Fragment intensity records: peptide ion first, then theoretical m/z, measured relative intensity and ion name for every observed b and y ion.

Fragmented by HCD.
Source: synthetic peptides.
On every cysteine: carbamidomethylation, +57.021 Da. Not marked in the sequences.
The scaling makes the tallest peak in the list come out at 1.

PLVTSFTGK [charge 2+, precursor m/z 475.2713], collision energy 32
147.113;0.063 y1
204.134;0.127 y2
211.144;0.814 b2
270.145;0.016 y5 2+
305.182;0.199 y3
310.213;0.123 b3
370.203;0.005 y7 2+
411.260;0.027 b4
452.250;0.086 y4
498.292;0.013 b5
539.282;0.163 y5
640.330;0.558 y6
645.361;0.009 b6
739.398;1.000 y7
746.408;0.015 b7
803.430;0.005 b8
852.483;0.382 y8

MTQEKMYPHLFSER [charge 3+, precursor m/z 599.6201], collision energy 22
175.119;0.221 y1
233.095;0.308 b2
304.162;0.201 y2
361.154;0.080 b3
391.194;0.095 y3
394.706;0.061 y6 2+
443.233;0.552 y7 2+
456.701;0.035 b7 2+
490.197;0.156 b4
524.764;0.255 y8 2+
538.262;0.833 y4
573.757;1.000 b9 2+
590.284;0.491 y9 2+
618.292;0.063 b5
630.299;0.619 b10 2+
651.346;0.897 y5
654.332;0.479 y10 2+
703.833;0.105 b11 2+
718.853;0.535 y11 2+
749.332;0.136 b6
782.882;0.663 y12 2+
788.405;0.156 y6
811.871;0.147 b13 2+
833.406;0.481 y13 2+
885.458;0.167 y7
912.395;0.183 b7
1009.448;0.051 b8

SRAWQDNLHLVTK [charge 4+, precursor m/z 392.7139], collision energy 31
147.113;0.999 y1
158.092;0.039 b3 2+
244.140;1.000 b2
248.160;0.980 y2
251.132;0.176 b4 2+
299.190;0.217 y5 2+
315.178;0.815 b3
347.229;0.510 y3
355.732;0.135 y6 2+
412.753;0.192 y7 2+
460.313;0.540 y4
470.267;0.598 y8 2+
474.581;0.141 b12 3+
494.272;0.056 y12 3+
501.257;0.698 b4
534.296;0.050 y9 2+
597.372;0.675 y5
629.315;0.074 b5
662.854;0.046 y11 2+
710.456;0.147 y6
824.499;0.064 y7
939.526;0.046 y8

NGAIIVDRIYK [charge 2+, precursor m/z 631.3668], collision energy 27
147.113;0.481 y1
172.072;0.225 b2
243.109;1.000 b3
310.176;0.157 y2
356.193;0.422 b4
469.277;0.098 b5
510.316;0.174 y8 2+
545.835;0.099 y9 2+
558.314;0.069 b10 2+
574.345;0.249 y10 2+
579.361;0.155 y4
694.388;0.201 y5
793.457;0.587 y6
906.541;0.934 y7
952.557;0.180 b9
1019.625;0.405 y8
1090.662;0.078 y9
1115.621;0.152 b10

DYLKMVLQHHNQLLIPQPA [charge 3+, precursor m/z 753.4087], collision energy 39
187.108;1.000 y2
279.098;0.208 b2
315.166;0.015 y3
392.182;0.046 b3
412.219;0.037 y4
520.277;0.022 b4
633.327;0.043 b10 2+
651.317;0.069 b5
690.348;0.077 b11 2+
750.385;0.038 b6
754.377;0.175 b12 2+
810.919;0.146 b13 2+
863.470;0.018 b7
991.528;0.017 b8
1128.587;0.027 b9